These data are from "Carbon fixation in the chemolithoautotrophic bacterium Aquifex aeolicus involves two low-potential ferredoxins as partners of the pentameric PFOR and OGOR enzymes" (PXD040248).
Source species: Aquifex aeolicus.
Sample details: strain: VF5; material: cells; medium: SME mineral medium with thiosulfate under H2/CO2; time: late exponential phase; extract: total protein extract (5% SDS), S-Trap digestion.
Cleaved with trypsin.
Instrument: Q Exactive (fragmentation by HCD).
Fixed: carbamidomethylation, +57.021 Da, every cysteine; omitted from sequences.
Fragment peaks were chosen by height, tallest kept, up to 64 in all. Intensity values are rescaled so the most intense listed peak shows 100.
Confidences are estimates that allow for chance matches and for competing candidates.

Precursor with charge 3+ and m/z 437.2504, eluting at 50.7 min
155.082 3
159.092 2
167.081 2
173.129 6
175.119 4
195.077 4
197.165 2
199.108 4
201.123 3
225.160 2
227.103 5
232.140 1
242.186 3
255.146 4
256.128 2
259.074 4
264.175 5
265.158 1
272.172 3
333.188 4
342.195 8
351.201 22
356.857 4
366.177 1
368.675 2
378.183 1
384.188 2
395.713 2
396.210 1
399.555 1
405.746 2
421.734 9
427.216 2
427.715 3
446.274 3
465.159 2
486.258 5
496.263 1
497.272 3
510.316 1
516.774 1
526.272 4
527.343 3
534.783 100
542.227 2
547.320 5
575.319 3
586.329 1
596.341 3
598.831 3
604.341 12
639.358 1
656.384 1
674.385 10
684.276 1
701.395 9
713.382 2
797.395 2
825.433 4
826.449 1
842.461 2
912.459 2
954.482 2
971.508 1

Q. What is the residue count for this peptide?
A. The peptide is 10 residues long.

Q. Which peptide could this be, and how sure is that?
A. LKPEWEVRPR (99%)

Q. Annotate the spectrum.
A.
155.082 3 ?
159.092 2 imm. W
167.081 2 ?
173.129 6 ?
175.119 4 y1
195.077 4 ?
197.165 2 ?
199.108 4 int(PE-CO)
201.123 3 ?
225.160 2 b2-NH3
227.103 5 int(PE)
232.140 1 ?
242.186 3 b2
255.146 4 y2-NH3
256.128 2 ?
259.074 4 ?
264.175 5 y4^2+
265.158 1 ?
272.172 3 y2
333.188 4 ?
342.195 8 ?
351.201 22 ?
356.857 4 y8^3+
366.177 1 ?
368.675 2 ?
378.183 1 ?
384.188 2 ?
395.713 2 ?
396.210 1 ?
399.555 1 y9^3+
405.746 2 ?
421.734 9 y6^2+
427.216 2 ?
427.715 3 ?
446.274 3 ?
465.159 2 ?
486.258 5 y7^2+
496.263 1 ?
497.272 3 ?
510.316 1 y4-NH3
516.774 1 ?
526.272 4 y8-NH3^2+
527.343 3 y4
534.783 100 y8^2+
542.227 2 int(PEWE)
547.320 5 ?
575.319 3 ?
586.329 1 ?
596.341 3 ?
598.831 3 y9^2+
604.341 12 ?
639.358 1 y5-NH3
656.384 1 y5
674.385 10 ?
684.276 1 ?
701.395 9 ?
713.382 2 ?
797.395 2 int(PEWEVR)
825.433 4 y6-NH3
826.449 1 ?
842.461 2 y6
912.459 2 ?
954.482 2 y7-NH3
971.508 1 y7
Probable co-eluting peptide: GLPGTITGR/2 at m/z 436.25, with y2 232.14, y3 333.19, y4 446.27, y5 547.32, y6 604.34, y7 701.40